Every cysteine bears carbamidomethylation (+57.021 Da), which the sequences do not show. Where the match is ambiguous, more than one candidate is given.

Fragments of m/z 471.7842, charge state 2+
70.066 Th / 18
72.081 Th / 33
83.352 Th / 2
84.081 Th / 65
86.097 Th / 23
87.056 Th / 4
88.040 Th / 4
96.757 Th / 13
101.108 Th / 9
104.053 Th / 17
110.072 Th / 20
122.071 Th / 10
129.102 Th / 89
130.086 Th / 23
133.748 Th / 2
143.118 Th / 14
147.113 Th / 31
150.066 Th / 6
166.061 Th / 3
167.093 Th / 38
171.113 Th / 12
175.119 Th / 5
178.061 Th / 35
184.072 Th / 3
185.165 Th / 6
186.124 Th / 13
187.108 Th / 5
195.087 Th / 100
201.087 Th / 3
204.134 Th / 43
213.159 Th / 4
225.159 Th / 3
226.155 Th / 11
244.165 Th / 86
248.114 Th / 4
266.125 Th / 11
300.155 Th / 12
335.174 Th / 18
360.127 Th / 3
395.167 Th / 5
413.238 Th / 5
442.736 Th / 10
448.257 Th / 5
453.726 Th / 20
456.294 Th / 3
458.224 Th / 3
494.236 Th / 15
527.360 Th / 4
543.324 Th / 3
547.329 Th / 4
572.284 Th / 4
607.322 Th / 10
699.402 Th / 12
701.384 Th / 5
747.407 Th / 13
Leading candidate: KIVSVGDPK (98%)
Chemical formula: C42H75N11O13; Cleavages seen: 4 of 8; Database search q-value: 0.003; Protein match: non-specific serine/threonine protein kinase (TRIADDRAFT_52215, B3RM32); Protein positions: 167-175; Order not shown by the fragments: K1-I2, V3-V5, G6-D7
Peak labels: 147.11 y1 +K, 244.17 y2 +P, 701.38 y7, 527.36 b5, 699.40 b7 +GD, 129.10 y1-H2O, 130.09 y1-NH3, 226.16 y2-H2O, 225.16 b2-NH3, 101.11 a1, 70.07 immonium P, 72.08 immonium V, 84.08 immonium K-NH3, 86.10 immonium L/I, 88.04 immonium D
Further peaks fit a co-eluting peptide: GHAEVLMGK, 2+, precursor 471.25. Ions: 195.09 b2, 204.13 y2, 266.13 b3, 335.17 y3, 395.17 b4, 448.26 y4, 494.24 b5, 547.33 y5, 607.32 b6, 747.41 y7

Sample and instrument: The sample was prepared from Trichoplax sp. H2. The sample: material: whole animals. The proteins had been digested by trypsin. Spectra were acquired by HCD fragmentation; the instrument was Q Exactive.